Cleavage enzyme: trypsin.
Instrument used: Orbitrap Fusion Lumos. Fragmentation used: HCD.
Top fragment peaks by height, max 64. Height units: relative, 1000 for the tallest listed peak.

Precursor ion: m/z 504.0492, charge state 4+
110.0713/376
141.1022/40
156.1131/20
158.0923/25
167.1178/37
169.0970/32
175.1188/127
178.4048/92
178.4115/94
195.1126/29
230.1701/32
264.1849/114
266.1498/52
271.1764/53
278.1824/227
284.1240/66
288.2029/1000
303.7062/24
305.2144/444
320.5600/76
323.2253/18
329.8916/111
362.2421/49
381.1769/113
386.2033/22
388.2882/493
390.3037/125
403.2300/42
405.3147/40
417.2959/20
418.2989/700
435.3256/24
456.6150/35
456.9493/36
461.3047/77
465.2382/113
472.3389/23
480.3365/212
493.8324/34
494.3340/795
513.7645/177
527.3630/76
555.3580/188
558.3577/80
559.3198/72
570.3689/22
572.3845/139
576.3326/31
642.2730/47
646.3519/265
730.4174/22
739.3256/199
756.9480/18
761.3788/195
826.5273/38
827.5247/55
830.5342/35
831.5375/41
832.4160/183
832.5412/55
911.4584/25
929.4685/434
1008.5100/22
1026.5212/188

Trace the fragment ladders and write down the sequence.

With a charge of 4+, the precursor at m/z 504.0492 amounts to 2012.168 Da as a neutral molecule.

The y ions, taken from the C-terminus, build up from water plus a proton (19.018):
y1 175.1188: +156.1010 = R
y2 288.2029: +113.0841 = L/I
y3 403.2300: +115.0271 = D
y ion 559.3198: +156.0898 = a gap that fits R, or G + V (order open)
y ion 646.3519: +87.0321 = S
y ion 761.3788: +115.0269 = D
y ion 832.4160: +71.0372 = A
y ion 929.4685: +97.0525 = P
y ion 1026.5212: +97.0527 = P
Remainder from the last y ion to MH+: 986.65 = a stretch that the mass alone does not identify

The b series goes from the N-terminus, and its starting value is a proton (1.007):
b1 418.2989: +417.2916 = L/I with the terminal +304.21
b2 555.3580: +137.0591 = H

Across the two ladders, b 555.3580 to the complement of y 1026.5212: 432.30 = K(+304.21)

The steps fix [+304.2071]-LHK[+304.2071]PPADS(156.0898 Da)DLR, where a mass stands for residues that they leave open. Read L as L or I.

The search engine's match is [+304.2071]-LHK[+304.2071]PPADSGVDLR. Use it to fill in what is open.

GV weighs 156.090, for the gap of 156.0898.
Total: 2012.166 Da calculated, 2012.168 Da from the precursor.

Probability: 99%
Peaks accounted for: 288.2029 is y2, 494.3340 is b3++, 418.2989 is b1, 305.2144 is tag ion, 929.4685 is y9, 110.0713 is imm(H), 646.3519 is y6, 278.1824 is b2++, 761.3788 is y7, 555.3580 is b2, 1026.5212 is y10, 832.4160 is y8, 513.7645 is y10++, 175.1188 is y1, 390.3037 is a1, 465.2382 is y9++, 381.1769 is int(PPAD), 329.8916 is b3+++, 527.3630 is a2, 559.3198 is y5, 284.1240 is int(PAD), 271.1764 is y2-NH3, 266.1498 is int(PPA), 362.2421 is b4+++, 403.2300 is y3, 141.1022 is int(PA-CO), 167.1178 is int(PP-CO), 456.9493 is b7+++ M+1, 456.6150 is b7+++, 169.0970 is int(PA), 195.1126 is int(PP), 911.4584 is y9-H2O, 158.0923 is y1-NH3, 570.3689 is int(HK[+304.2071]), 386.2033 is y3-NH3, 1008.5100 is y10-H2O